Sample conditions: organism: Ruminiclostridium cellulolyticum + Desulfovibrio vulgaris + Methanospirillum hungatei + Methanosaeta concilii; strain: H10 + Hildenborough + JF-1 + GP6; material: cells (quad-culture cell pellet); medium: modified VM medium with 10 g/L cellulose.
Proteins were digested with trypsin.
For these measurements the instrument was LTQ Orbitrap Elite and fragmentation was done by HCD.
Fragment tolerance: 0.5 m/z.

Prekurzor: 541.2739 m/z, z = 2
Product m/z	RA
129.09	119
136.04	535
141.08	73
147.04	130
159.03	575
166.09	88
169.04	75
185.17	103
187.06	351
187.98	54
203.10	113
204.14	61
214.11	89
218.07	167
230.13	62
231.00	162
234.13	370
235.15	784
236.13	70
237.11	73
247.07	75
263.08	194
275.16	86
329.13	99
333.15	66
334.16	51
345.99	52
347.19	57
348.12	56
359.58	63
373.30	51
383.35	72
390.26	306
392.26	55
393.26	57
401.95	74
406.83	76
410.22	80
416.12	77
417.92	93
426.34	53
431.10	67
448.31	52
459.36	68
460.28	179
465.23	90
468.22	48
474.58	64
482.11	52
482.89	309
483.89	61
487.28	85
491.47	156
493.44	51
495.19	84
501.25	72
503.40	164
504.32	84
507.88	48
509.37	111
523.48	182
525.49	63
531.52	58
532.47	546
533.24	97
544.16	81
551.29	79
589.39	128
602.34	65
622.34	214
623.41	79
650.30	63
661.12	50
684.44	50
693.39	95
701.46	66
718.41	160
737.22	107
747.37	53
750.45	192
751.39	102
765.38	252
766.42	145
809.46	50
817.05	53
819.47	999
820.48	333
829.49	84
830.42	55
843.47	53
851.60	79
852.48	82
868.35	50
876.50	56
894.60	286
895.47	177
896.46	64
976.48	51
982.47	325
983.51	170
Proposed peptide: VYTEELEAK, 99%
Modified residues: none | Formula: C48H76N10O18 | Mass error: -0.6 ppm | Cleavages seen: 8 of 8 | Precursor neutral mass: 1080.533 Da
Fragment ions: y_1-H2O (129.09) | imm. Y (136.04) | y_1 (147.04) | y_2 (218.07) | a_2 (235.15) | b_2 (263.08) | y_3-H2O (329.13) | y_3 (347.19) | y_4 (460.28) | precursor-H2O(2+) (532.47) | y_5 (589.39) | b_5 (622.34) | b_5+i (623.41) | y_6 (718.41) | y_7 (819.47) | y_7+i (820.48) | y_8 (982.47) | y_8+i (983.51)